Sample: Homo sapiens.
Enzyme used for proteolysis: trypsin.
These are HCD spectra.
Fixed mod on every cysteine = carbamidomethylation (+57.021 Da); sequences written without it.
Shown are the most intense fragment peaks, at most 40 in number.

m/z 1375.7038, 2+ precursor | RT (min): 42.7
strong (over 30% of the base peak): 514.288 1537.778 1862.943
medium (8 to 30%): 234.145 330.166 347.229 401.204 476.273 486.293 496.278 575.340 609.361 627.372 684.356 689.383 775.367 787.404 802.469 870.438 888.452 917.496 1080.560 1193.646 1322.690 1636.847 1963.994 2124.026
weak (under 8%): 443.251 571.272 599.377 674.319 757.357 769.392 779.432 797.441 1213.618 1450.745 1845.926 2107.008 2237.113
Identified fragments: 234.145: y2 | 347.229: y3 | 476.273: y4 | 575.340: y5 | 689.383: y6 | 802.469: y7 | 917.496: y8 | 1080.560: y9 | 1193.646: y10 | 1322.690: y11 | 1450.745: y12 | 1537.778: y13 | 769.392: y13++ | 1636.847: y14 | 1862.943: y16 | 1963.994: y17 | 2124.026: y18 | 2237.113: y19 | 401.204: b4 | 514.288: b5 | 627.372: b6 | 787.404: b7 | 888.452: b8 | 1213.618: b11 | 1845.926: y16-NH3 | 2107.008: y18-NH3 | 496.278: b5-H2O | 609.361: b6-H2O | 870.438: b8-H2O | 486.293: a5 | 599.377: a6 | 330.166: int(LTD) | 443.251: int(LTDL)
Sequence: ALTDLLCTPEVSQELYDLNVELSK
Confidence in the match: confident
Formula: C120H196N28O43S | Monoisotopic mass: 2749.3732 Da | Error: +7.2 ppm | Intensity explained: 92% | Backbone bonds with an ion: 18 of 23 | Source protein: Putative ribosome-binding factor A, mitochondrial (RBFA, Q8N0V3) | Neutral mass: 2749.393 Da